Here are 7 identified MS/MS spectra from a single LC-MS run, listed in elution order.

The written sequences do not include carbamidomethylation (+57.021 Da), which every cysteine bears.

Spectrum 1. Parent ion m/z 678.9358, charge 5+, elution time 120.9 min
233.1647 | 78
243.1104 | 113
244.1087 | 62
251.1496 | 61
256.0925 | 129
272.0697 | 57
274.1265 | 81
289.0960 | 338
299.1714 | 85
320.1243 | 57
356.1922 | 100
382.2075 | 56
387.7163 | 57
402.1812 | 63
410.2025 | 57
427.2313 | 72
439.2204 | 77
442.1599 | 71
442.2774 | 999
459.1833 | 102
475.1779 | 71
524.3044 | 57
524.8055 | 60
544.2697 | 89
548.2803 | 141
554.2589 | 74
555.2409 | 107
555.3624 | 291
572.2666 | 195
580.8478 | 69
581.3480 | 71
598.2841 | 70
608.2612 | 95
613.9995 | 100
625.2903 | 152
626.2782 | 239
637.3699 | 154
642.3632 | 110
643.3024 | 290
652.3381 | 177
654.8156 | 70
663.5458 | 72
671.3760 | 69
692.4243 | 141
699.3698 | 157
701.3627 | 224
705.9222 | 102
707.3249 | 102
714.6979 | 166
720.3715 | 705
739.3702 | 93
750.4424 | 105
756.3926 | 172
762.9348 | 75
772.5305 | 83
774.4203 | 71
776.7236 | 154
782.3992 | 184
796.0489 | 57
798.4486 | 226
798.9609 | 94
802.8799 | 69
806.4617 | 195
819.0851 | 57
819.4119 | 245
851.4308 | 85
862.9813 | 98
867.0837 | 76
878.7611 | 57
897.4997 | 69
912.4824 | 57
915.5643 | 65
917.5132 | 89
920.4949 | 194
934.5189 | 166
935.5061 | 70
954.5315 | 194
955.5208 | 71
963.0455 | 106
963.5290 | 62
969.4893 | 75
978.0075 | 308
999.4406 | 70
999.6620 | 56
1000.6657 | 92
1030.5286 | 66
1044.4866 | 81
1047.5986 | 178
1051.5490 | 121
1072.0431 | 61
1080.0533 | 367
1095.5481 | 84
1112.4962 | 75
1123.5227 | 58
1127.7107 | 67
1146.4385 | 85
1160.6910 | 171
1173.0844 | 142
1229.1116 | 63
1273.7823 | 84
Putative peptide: DTGANLAICQWGFDDEANHLLLQNHLPAVR as its M+2 isotope
ID confidence: 98%
Interpreted peaks: 243.1104 is internal QN, 244.1087 is internal WG, 251.1496 is internal HL, 256.0925 is b3-H2O, 289.0960 is internal CQ, 299.1714 is internal ANL, 320.1243 is internal GFD, 356.1922 is internal LQN, 402.1812 is internal ICQ, 442.1599 is b5-NH3, 442.2774 is y4, 459.1833 is b5, 475.1779 is internal CQW, 524.3044 is y9(2+), 524.8055 is y9(2+) isotope, 544.2697 is a6, 554.2589 is b6-H2O, 555.2409 is b6-NH3, 555.3624 is y5, 572.2666 is b6, 580.8478 is y10(2+), 581.3480 is y10(2+) isotope, 613.9995 is y16(3+), 625.2903 is b7-H2O, 626.2782 is b7-NH3, 643.3024 is b7, 652.3381 is y17(3+), 692.4243 is y6, 701.3627 is y18(3+), 705.9222 is y12(2+), 720.3715 is y19(3+), 739.3702 is b8-NH3, 756.3926 is b8, 762.9348 is y13(2+), 782.3992 is y20(3+), 806.4617 is y7, 862.9813 is y15(2+), 920.4949 is y16(2+), 934.5189 is y8, 969.4893 is y17-NH3(2+), 978.0075 is y17(2+), 1044.4866 is b10, 1047.5986 is y9, 1051.5490 is y18(2+), 1080.0533 is y19(2+), 1160.6910 is y10, 1173.0844 is y20(2+), 1273.7823 is y11

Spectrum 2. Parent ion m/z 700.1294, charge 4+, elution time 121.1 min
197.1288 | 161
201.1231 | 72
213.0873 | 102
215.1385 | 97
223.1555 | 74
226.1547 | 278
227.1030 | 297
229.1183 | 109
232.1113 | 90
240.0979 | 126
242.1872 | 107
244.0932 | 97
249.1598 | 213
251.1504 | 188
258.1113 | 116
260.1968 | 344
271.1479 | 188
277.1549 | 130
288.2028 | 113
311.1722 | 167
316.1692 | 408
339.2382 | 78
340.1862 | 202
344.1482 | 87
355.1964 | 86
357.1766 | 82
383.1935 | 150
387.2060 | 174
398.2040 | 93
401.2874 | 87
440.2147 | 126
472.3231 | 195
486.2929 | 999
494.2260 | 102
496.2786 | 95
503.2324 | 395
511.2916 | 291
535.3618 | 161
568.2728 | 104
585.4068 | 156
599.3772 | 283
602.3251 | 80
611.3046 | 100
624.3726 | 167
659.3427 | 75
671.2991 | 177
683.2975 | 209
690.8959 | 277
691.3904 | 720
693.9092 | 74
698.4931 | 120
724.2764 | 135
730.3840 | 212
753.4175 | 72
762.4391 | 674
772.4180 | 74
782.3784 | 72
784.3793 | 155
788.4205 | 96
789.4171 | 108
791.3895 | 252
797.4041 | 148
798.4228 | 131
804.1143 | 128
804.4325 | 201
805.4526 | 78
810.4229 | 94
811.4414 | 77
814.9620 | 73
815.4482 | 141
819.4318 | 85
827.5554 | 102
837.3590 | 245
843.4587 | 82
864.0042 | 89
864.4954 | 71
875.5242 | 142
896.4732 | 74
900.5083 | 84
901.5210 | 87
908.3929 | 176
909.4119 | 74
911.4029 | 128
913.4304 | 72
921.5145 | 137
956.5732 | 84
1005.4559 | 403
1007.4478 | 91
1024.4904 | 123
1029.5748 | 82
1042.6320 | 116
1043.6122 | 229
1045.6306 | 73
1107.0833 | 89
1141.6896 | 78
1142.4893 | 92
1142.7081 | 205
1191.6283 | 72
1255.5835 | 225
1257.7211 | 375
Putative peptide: ALMAPVNEQDVEIKPDGLIYLPEIK as its M+2 isotope
ID confidence: 98%
Protein's organism: Nematostella vectensis
Interpreted peaks: 242.1872 is y2-H2O, 260.1968 is y2, 311.1722 is internal PVN, 316.1692 is b3, 339.2382 is internal IKP, 340.1862 is internal LPE, 344.1482 is internal DVE, 383.1935 is internal PDGL, 387.2060 is b4, 398.2040 is internal KPDG, 440.2147 is internal PVNE, 486.2929 is y4, 496.2786 is internal PDGLI, 568.2728 is internal PVNEQ, 599.3772 is y5, 659.3427 is internal PDGLIY, 683.2975 is internal PVNEQD, 762.4391 is y6, 864.0042 is y15(2+), 875.5242 is y7, 921.5145 is y16(2+), 1045.6306 is y9, 1107.0833 is y19(2+), 1257.7211 is y11

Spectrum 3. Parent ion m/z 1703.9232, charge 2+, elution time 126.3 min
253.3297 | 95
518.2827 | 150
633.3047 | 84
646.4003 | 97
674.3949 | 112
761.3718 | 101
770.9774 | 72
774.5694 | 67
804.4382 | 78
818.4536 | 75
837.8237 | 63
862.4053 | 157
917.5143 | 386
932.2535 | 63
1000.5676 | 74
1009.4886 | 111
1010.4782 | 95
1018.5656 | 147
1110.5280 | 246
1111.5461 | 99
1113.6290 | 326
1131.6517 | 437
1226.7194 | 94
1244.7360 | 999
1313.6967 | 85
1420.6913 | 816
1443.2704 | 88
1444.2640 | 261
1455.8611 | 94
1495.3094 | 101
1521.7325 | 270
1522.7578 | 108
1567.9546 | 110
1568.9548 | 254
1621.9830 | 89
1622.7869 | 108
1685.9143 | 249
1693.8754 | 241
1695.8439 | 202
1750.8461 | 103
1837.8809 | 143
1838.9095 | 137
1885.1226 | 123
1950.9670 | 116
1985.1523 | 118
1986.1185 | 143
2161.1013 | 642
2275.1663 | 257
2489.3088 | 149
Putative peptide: IPVIGGHSGVTILPLLSQTTPNVTFTQDELEK as its M+2 isotope
ID confidence: 99%
Protein's organism: Nematostella vectensis
Interpreted peaks: 518.2827 is y4, 633.3047 is y5, 646.4003 is a7, 674.3949 is b7, 761.3718 is y6, 818.4536 is b9, 862.4053 is y7, 917.5143 is b10, 1000.5676 is b11-H2O, 1009.4886 is y8, 1018.5656 is b11, 1110.5280 is y9, 1113.6290 is b12-H2O, 1131.6517 is b12, 1226.7194 is b13-H2O, 1244.7360 is b13, 1313.6967 is y24-H2O(2+), 1420.6913 is y12, 1444.2640 is b28(2+), 1521.7325 is y13, 1567.9546 is b16, 1568.9548 is b16 isotope, 1622.7869 is y14, 1750.8461 is y15, 1837.8809 is y16, 1950.9670 is y17, 1985.1523 is b20, 2161.1013 is y19

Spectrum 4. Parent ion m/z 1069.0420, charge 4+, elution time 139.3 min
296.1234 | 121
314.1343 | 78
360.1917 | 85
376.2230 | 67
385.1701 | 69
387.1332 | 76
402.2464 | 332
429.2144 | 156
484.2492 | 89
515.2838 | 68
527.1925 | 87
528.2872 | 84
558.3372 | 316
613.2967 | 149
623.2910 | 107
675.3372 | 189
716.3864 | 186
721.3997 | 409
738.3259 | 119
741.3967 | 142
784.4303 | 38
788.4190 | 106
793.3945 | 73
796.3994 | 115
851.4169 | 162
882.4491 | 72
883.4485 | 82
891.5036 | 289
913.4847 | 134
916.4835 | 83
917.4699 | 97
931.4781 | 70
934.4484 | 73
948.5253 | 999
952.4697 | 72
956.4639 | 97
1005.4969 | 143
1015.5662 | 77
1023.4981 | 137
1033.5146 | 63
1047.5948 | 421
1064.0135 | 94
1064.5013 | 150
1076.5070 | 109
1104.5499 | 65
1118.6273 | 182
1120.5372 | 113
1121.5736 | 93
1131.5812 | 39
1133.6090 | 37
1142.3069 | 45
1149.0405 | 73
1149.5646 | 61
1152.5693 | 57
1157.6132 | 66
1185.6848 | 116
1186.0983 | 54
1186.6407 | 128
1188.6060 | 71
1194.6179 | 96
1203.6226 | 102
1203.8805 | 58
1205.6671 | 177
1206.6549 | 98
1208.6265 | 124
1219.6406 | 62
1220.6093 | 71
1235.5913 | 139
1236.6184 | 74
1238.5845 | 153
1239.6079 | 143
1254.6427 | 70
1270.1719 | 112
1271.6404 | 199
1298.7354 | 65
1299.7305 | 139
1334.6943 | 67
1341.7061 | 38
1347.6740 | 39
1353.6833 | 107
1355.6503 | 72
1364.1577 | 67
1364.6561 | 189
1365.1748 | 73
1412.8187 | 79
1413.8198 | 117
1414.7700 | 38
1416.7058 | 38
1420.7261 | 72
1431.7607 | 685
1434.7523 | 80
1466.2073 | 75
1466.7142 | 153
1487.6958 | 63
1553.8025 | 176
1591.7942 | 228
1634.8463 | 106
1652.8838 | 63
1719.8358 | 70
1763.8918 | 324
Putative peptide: VLYACMLTAKPCLLEPVYSVEIQCPESAVGGIYGVLNR as its M+3 isotope
ID confidence: 95%
Protein's organism: Nematostella vectensis
Interpreted peaks: 296.1234 is internal PES-H2O, 314.1343 is internal PES, 360.1917 is internal PVY, 376.2230 is b3, 385.1701 is internal PESA, 387.1332 is internal CPE, 402.2464 is y3, 558.3372 is y5, 675.3372 is internal PVYSVE, 716.3864 is y14(2+), 721.3997 is y6, 738.3259 is b6, 796.3994 is y15(2+), 851.4169 is b7, 882.4491 is b15(2+), 891.5036 is y8, 934.4484 is b8-H2O, 948.5253 is y9, 952.4697 is b8, 1005.4969 is b9-H2O, 1023.4981 is b9, 1047.5948 is y10, 1118.6273 is y11, 1205.6671 is y12, 1334.6943 is y13, 1431.7607 is y14, 1591.7942 is y15, 1634.8463 is b14, 1719.8358 is y16, 1763.8918 is b15

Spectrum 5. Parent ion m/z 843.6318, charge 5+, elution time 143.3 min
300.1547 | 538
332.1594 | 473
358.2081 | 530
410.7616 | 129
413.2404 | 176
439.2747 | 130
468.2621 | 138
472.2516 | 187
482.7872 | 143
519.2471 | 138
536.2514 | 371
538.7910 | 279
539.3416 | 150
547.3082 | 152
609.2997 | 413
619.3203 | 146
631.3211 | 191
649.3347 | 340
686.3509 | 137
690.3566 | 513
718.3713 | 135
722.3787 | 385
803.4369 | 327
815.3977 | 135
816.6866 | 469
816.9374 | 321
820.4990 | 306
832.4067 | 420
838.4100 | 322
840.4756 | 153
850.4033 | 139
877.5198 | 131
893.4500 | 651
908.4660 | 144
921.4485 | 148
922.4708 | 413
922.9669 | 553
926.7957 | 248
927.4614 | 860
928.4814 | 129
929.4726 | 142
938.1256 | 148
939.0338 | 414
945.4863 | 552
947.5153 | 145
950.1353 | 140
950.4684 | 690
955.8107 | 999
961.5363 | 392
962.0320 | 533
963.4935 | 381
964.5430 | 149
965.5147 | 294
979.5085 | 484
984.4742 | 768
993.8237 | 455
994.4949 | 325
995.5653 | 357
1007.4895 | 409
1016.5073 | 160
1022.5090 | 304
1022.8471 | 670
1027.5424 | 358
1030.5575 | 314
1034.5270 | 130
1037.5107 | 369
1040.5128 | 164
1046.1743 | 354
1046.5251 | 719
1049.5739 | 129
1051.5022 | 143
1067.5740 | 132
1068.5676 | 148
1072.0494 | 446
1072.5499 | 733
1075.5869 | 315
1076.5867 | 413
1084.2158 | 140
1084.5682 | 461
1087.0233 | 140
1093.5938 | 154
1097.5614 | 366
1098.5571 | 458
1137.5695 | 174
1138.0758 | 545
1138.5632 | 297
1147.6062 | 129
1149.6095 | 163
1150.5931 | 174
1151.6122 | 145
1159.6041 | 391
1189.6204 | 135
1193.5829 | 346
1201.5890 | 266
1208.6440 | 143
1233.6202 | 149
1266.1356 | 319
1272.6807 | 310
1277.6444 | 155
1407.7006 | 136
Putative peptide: YSVWIGGSILASLSTFQQMWISKQEYDESGPAIVHRK as its M+2 isotope
ID confidence: 90%
Other candidates: YSVWIGGSILASLSTFQQMWISKQ[+0.9840]EYDESGPAIVHRK as its M+1 isotope - 5%
Protein's organism: Nematostella vectensis
Interpreted peaks (first sequence): 332.1594 is b3-H2O, 410.7616 is y7(2+), 439.2747 is y8(2+), 482.7872 is y9(2+), 536.2514 is b4, 538.7910 is y10-NH3(2+), 539.3416 is y4, 547.3082 is y10(2+), 631.3211 is b5-H2O, 649.3347 is b5, 686.3509 is y12(2+), 820.4990 is y7, 832.4067 is b8-H2O, 850.4033 is b8, 877.5198 is y8, 922.4708 is y16(2+), 922.9669 is y16(2+) isotope, 926.7957 is y23(3+), 945.4863 is b9-H2O, 955.8107 is y24(3+), 963.4935 is b9, 1022.5090 is y26(3+), 1022.8471 is y26(3+) isotope, 1046.1743 is y27(3+), 1072.0494 is y18(2+), 1072.5499 is y18(2+) isotope, 1075.5869 is y10-H2O, 1076.5867 is b10, 1093.5938 is y10, 1137.5695 is y19(2+), 1138.0758 is y19(2+) isotope, 1147.6062 is b11, 1150.5931 is y30(3+), 1201.5890 is y20(2+), 1208.6440 is y11

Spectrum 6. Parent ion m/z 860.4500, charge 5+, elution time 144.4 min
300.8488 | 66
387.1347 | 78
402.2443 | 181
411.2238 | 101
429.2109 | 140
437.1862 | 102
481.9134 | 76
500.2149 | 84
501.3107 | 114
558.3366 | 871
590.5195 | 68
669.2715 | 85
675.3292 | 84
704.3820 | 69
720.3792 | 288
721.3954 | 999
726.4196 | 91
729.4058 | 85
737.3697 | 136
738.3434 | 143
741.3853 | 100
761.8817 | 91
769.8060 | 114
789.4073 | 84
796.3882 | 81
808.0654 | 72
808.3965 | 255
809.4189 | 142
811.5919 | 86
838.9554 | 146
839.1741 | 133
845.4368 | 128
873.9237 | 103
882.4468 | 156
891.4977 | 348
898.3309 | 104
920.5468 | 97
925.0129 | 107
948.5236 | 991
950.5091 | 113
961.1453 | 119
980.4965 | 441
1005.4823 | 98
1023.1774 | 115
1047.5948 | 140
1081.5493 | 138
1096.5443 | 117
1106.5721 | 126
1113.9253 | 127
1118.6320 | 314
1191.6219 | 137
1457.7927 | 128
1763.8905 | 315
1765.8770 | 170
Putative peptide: VLYACMLTAKPCLLEPVYSVEIQCPEIAVGGIYGVLNR as its M+2 isotope
ID confidence: 90%
Protein's organism: Nematostella vectensis
Interpreted peaks: 387.1347 is internal CPE, 402.2443 is y3, 411.2238 is internal PEIA, 500.2149 is internal CPEI, 501.3107 is y4, 558.3366 is y5, 675.3292 is internal PVYSVE, 704.3820 is y6-NH3, 721.3954 is y6, 729.4058 is y14(2+), 738.3434 is b6, 809.4189 is y15(2+), 873.9237 is b15-NH3(2+), 882.4468 is b15(2+), 891.4977 is y8, 948.5236 is y9, 980.4965 is b17(2+), 1005.4823 is b9-H2O, 1047.5948 is y10, 1096.5443 is b19-H2O(2+), 1118.6320 is y11, 1457.7927 is y14, 1763.8905 is b15

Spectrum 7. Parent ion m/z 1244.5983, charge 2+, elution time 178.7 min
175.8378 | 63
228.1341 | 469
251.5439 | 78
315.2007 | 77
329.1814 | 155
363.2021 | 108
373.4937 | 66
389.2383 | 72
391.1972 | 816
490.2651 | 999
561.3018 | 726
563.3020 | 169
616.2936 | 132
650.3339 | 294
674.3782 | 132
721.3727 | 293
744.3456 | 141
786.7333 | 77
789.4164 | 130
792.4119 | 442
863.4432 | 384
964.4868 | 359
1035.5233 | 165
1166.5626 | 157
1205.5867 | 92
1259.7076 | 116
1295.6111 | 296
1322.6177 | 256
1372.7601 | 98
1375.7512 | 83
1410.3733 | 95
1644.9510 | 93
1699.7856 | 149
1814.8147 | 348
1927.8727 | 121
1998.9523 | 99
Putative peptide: [+43.0058]-LAYVALDFEQEMATAAASSSLEK
ID confidence: 90%
Error: -0.8 ppm | Protein's organism: Nematostella vectensis
Interpreted peaks: 228.1341 is b2, 363.2021 is a3, 389.2383 is y3, 391.1972 is b3, 490.2651 is b4, 561.3018 is b5, 563.3020 is y5, 650.3339 is y6, 674.3782 is b6, 721.3727 is y7, 789.4164 is b7, 792.4119 is y8, 863.4432 is y9, 964.4868 is y10, 1035.5233 is y11, 1166.5626 is y12, 1295.6111 is y13, 1322.6177 is b11, 1699.7856 is y16, 1814.8147 is y17, 1927.8727 is y18, 1998.9523 is y19

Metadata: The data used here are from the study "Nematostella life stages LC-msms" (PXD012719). The sample was taken from Nematostella vectensis. Protease: trypsin. Acquisition details: instrument Q Exactive, fragmentation HCD.